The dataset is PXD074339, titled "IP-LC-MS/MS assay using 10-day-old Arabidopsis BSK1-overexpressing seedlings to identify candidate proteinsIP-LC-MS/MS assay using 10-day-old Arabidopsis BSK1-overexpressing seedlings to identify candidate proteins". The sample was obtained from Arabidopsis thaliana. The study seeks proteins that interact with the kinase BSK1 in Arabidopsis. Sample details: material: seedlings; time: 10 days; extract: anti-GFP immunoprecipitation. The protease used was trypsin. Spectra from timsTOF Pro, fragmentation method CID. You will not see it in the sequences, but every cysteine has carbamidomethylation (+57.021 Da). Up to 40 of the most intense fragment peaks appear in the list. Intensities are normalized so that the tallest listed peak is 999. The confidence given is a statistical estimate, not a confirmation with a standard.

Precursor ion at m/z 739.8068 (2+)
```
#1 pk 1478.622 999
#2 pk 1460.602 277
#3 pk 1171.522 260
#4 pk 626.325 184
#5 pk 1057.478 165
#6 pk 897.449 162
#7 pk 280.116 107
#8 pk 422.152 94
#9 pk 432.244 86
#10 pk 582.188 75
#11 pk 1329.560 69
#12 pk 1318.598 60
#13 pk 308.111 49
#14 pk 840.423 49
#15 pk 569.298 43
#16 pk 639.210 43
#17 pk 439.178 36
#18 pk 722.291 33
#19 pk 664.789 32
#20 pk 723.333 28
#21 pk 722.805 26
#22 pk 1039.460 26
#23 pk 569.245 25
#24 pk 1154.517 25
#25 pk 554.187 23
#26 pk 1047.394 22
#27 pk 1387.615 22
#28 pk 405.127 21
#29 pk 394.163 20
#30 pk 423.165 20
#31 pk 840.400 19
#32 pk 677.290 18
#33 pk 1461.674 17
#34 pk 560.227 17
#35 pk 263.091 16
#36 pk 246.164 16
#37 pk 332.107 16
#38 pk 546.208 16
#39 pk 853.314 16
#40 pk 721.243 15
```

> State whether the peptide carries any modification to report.
No, there is none to report.

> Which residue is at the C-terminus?
R (arginine).

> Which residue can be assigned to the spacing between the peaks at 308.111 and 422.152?
Observed 114.041, residue mass 114.043, matched to asparagine (N).

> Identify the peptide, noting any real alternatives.
CFNCGVDGHWAR, near certain

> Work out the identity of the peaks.
a2 (280.116), b2 (308.111), internal NCG (332.107), a3 (394.163), b3-NH3 (405.127), b3 (422.152), y3 (432.244), y4 (569.298), b4 (582.188), y5 (626.325), b5 (639.210), y7 (840.423), b7 (853.314), y8 (897.449), y9-H2O (1039.460), b9 (1047.394), y9 (1057.478), y10 (1171.522), y11 (1318.598), precursor (1478.622)

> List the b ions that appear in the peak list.
b2, b3, b4, b5, b7 and b9.

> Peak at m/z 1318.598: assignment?
You are looking at y11 at m/z 1318.598, which corresponds to the last 11 residues (FNCGVDGHWAR), charge 1+.

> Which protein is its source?
Serine/arginine-rich splicing factor RS2Z32 (RS2Z32, Q9FYB7), residues 101 to 112; the same sequence is also encoded elsewhere (other genes: 5).